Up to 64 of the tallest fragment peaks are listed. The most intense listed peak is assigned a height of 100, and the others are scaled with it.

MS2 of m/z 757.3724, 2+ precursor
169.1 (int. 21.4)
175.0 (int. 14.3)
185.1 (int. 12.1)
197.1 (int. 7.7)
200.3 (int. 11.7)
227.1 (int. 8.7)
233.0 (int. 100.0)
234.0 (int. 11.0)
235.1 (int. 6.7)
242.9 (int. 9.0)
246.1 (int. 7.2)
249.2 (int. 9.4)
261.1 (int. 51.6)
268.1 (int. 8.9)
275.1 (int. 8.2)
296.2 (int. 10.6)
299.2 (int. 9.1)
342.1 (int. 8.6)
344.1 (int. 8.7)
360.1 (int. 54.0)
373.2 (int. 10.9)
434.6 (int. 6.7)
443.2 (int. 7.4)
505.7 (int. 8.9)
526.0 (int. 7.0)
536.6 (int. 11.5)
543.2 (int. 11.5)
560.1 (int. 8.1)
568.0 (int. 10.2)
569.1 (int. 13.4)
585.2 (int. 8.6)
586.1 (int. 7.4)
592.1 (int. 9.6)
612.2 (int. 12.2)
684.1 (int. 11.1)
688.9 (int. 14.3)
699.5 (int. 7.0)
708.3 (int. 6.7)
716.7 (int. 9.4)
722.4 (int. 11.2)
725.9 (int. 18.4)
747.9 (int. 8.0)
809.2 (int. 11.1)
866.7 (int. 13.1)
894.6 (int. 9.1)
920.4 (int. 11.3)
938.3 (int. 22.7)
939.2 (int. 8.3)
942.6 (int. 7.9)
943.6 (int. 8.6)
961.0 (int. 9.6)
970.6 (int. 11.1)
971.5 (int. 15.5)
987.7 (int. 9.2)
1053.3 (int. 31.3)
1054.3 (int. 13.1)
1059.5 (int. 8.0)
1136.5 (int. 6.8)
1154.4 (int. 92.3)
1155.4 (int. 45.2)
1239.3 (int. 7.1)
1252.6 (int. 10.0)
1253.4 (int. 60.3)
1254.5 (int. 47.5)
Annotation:
y1 +R: 175.0
y3 +VV: 373.2
y5 +WY: 722.4
y7 +ES: 938.3
y8 +D: 1053.3
y9 +T: 1154.4
y10 +V: 1253.4
y11++ +I: 684.1
b2 +M(ox)I: 261.1
b3 +V: 360.1
y9-H2O: 1136.5
b2-H2O: 242.9
b3-H2O: 342.1
b4-H2O: 443.2
a2: 233.0
y7 iso1: 939.2
y8 iso1: 1054.3
y9 iso1: 1155.4
y10 iso1: 1254.5
Top candidate: M(ox)IVTDESWYVVR
Confidence: 99%
Modifications: oxidation on M1; Molecular formula: C68H104N16O21S; Calculated mass: 1512.7283 Da; Explained intensity: 57%; Protein match: Transcription termination/antitermination protein NusG (nusG, D6GQ81); Organism: Filifactor alocis; Measured neutral mass: 1512.730 Da

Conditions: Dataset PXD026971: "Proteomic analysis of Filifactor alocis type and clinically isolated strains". Sample organism: Filifactor alocis. Conditions of this sample: material: cells; medium: fastidious anaerobe agar; time: 3 days; extract: tryptic digest (PreOmics iST). Digestion protease: trypsin. For these measurements the instrument was Orbitrap Fusion and fragmentation was done by HCD. MS2 resolution: low (0.5 m/z tolerance).